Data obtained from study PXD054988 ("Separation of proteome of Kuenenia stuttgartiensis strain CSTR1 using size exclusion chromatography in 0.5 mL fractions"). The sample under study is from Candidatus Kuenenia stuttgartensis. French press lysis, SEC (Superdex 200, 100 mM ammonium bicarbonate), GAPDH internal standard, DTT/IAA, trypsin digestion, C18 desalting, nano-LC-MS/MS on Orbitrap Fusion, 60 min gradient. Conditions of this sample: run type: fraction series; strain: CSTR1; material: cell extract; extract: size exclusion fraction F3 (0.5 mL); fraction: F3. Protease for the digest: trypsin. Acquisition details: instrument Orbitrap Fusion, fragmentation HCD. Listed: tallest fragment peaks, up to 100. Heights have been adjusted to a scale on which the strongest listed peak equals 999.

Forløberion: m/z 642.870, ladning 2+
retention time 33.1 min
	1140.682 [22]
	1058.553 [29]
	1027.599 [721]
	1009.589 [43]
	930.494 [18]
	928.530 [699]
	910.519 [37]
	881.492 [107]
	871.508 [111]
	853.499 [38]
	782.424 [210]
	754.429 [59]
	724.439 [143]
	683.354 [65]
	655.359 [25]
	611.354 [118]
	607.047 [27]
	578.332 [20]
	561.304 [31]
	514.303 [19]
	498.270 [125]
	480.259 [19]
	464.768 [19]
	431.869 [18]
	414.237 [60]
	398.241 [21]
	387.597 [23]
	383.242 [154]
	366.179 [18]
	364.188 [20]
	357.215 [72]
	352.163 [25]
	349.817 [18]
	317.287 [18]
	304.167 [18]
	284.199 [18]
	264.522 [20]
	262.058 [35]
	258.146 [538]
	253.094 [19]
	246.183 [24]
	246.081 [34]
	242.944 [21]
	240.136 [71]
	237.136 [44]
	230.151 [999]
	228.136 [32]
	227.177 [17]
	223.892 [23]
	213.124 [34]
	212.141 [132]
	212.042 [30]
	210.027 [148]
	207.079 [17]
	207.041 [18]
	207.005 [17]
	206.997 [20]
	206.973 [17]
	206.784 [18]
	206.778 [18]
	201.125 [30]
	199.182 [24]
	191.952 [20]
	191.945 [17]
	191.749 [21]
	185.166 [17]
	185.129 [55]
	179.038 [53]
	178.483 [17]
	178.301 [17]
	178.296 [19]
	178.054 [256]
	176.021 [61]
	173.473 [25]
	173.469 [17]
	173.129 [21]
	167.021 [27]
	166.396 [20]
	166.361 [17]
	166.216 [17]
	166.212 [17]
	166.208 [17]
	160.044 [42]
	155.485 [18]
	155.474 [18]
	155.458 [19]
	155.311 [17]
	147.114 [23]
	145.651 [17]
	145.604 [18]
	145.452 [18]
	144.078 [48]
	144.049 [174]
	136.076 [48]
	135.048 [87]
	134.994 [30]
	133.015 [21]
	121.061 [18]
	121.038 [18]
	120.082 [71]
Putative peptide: [Carbamidomethyl]-SLVGFLIDHVK
Reliability: 0.80
Explained peaks: 120.082 (immonium F), 147.114 (y1), 199.182 (LI-CO internal), 227.177 (LI internal), 230.151 (a2), 237.136 (HV internal), 240.136 (b2-H2O), 246.183 (y2), 253.094 (DH internal), 258.146 (b2), 304.167 (VGF internal), 352.163 (DHV internal), 357.215 (b3), 366.179 (IDH internal), 383.242 (y3), 414.237 (b4), 464.768 (y8²⁺), 480.259 (y4-H2O), 498.270 (y4), 514.303 (y9²⁺), 561.304 (b5), 611.354 (y5), 724.439 (y6), 853.499 (y7-H2O), 871.508 (y7), 910.519 (y8-H2O), 928.530 (y8), 1009.589 (y9-H2O), 1027.599 (y9), 1140.682 (y10)